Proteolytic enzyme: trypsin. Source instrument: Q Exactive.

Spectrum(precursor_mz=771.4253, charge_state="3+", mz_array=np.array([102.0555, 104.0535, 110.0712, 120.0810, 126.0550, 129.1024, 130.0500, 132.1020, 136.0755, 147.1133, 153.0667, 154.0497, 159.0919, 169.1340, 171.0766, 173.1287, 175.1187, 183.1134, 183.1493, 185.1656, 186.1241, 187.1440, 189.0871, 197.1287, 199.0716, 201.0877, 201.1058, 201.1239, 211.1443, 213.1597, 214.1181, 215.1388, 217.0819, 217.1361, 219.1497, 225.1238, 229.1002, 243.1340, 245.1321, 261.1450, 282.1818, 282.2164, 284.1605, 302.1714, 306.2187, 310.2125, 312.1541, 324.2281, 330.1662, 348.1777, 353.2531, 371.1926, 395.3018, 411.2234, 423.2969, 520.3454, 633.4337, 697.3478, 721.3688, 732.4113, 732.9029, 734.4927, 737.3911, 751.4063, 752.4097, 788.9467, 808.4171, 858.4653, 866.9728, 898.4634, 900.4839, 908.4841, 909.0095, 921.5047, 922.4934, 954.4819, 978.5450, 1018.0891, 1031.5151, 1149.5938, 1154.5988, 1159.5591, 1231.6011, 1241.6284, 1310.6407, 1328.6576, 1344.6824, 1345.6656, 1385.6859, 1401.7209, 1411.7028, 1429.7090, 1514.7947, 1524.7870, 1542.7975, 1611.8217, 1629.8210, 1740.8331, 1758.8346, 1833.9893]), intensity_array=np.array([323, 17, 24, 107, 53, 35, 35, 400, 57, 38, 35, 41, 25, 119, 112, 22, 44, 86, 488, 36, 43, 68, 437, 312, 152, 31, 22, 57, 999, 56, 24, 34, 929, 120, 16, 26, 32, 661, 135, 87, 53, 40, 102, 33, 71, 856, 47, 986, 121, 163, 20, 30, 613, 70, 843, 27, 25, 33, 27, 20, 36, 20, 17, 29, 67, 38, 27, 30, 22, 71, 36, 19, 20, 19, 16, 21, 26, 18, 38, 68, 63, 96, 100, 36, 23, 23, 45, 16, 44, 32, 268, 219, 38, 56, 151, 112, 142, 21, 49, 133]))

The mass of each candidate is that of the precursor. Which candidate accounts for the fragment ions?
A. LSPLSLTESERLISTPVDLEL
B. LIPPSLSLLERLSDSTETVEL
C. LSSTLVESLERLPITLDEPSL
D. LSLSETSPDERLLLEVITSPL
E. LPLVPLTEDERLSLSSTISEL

E, i.e. LPLVPLTEDERLSLSSTISEL. For the b and y ions, the match counts are 3 for A, 3 for B, 2 for C, 4 for D and 11 for E.

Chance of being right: 99%
Peak assignments: {"imm E": 102.06, "y1": 132.10, "int(VP-CO)": 169.13, "int(ST-H2O)": 171.08, "int(LS-CO)": 173.13, "int(LS-H2O)": 183.11, "a2": 183.15, "int(LV-CO)": 185.17, "int(LT-CO)": 187.14, "int(ST)": 189.09, "int(VP)": 197.13, "int(SE-H2O)": 199.07, "int(LS)": 201.12, "b2": 211.14, "int(LV)": 213.16, "int(LT)": 215.14, "int(SE)": 217.08, "y2-H2O": 243.13, "y2": 261.15, "int(STI-H2O)": 284.16, "int(STI)": 302.17, "b3-H2O": 306.22, "int(PLV)": 310.21, "b3": 324.23, "y3-H2O": 330.17, "y3": 348.18, "a4": 395.30, "b4": 423.30, "b5": 520.35, "b6": 633.43, "b13²⁺": 732.41, "b14²⁺": 788.95, "b16-H2O²⁺": 866.97, "b9": 978.55, "b17-H2O": 1833.99}